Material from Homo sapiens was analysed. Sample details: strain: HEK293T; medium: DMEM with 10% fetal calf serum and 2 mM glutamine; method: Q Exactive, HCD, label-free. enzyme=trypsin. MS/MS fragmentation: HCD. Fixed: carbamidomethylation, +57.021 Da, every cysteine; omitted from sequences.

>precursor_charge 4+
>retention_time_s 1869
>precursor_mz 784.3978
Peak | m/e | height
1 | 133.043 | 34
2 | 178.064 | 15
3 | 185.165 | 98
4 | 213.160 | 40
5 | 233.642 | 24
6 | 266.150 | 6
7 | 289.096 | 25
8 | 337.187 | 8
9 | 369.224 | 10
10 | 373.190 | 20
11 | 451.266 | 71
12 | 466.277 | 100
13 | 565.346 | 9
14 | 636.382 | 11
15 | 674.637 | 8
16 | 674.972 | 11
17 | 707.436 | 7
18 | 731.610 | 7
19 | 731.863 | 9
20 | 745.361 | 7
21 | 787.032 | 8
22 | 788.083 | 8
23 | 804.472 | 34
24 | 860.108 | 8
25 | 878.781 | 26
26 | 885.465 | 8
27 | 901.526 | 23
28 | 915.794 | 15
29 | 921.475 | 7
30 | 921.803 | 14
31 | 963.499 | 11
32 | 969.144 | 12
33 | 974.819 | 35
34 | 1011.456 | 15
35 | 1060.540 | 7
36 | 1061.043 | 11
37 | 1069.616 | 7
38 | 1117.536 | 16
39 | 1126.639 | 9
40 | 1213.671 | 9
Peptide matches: {"LVCQGSEGALGHGVGPHQHSGPAPPAAVPPPR": 0.90}
PTMs: only the fixed ones | Calculated mass: 3133.5628 Da | Mass error: -0.2 ppm | Share of listed intensity explained: 83% | Source protein: Egl nine homolog 1 (EGLN1, Q9GZT9) | Location: 56-87 | Organism: Homo sapiens | Precursor neutral mass: 3133.562 Da | Stretches of unproven order: L1-V2, G5-L10, G11-V14, G15-H19, P22-A23, P25-A26, P30-R32
Peaks accounted for:
369.224  y3
466.277  y4
233.642  y4²⁺
565.346  y5
636.382  y6
804.472  y8
901.526  y9
451.266  y9²⁺
1069.616  y11
1126.639  y12
1213.671  y13
885.465  y18²⁺
1060.540  y22²⁺
878.781  y28³⁺
921.475  y29³⁺
974.819  y30³⁺
213.160  b2
373.190  b3
1117.536  b23²⁺
745.361  b23³⁺
185.165  a2
266.150  PAP internal
289.096  CQ internal
337.187  APPA internal
133.043  immonium C(cam)
921.803  y29³⁺ iso1
1061.043  y22²⁺ iso1